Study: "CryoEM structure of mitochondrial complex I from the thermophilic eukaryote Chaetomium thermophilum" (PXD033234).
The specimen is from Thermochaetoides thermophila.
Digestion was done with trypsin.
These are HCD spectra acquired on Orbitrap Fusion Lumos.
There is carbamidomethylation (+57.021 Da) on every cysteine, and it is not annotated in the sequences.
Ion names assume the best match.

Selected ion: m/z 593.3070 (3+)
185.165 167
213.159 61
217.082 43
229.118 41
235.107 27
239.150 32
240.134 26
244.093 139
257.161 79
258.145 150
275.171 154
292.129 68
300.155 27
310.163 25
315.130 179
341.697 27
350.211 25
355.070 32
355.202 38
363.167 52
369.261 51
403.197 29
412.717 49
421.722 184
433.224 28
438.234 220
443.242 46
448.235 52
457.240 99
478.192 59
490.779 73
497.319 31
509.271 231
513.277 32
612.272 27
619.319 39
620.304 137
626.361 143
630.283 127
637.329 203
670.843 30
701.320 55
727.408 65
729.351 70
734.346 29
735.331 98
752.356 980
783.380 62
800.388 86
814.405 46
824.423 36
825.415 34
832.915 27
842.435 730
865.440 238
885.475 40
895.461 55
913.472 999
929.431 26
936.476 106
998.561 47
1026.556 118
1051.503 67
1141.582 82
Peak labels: 275.17 y2 +QK, 438.23 y3 +Y, 509.27 y4 +A, 637.33 y5 +Q, 752.36 y6 +D, 865.44 y7 +I, 433.22 y7++, 936.48 y8 +A, 1051.50 y9 +D, 783.38 y13++, 832.92 y14++ +V, 213.16 b2 +LV, 369.26 b3 +R, 497.32 b4 +Q, 626.36 b5 +E, 727.41 b6 +T, 842.44 b7 +D, 421.72 b7++, 913.47 b8 +A, 457.24 b8++, 1026.56 b9 +I, 1141.58 b10 +D, 670.84 b12++ +QA, 257.16 y2-H2O, 258.15 y2-NH3, 620.30 y5-NH3, 734.35 y6-H2O, 735.33 y6-NH3, 355.20 b6-H2O++, 824.42 b7-H2O, 825.42 b7-NH3, 412.72 b7-H2O++, 895.46 b8-H2O, 448.24 b8-H2O++, 185.17 a2, 885.48 a8, 998.56 a9, 217.08 internal TD, 229.12 internal ID, 235.11 internal AY, 244.09 internal DQ, 292.13 internal YQ, 300.16 internal DAI, 315.13 internal DQA, 363.17 internal QAY, 478.19 internal DQAY, 513.28 internal VRQE
Sequences that fit: {"LVRQETDAIDQAYQK": "99%"}
Elemental formula: C76H124N22O27
Cleavages seen: 13 of 14
Protein match: Vacuolar ATP synthase subunit e-like protein (CTHT_0012830, G0S198)
Protein positions: 49-63
Precursor neutral mass: 1776.899 Da
Order taken from the database: Q14-K15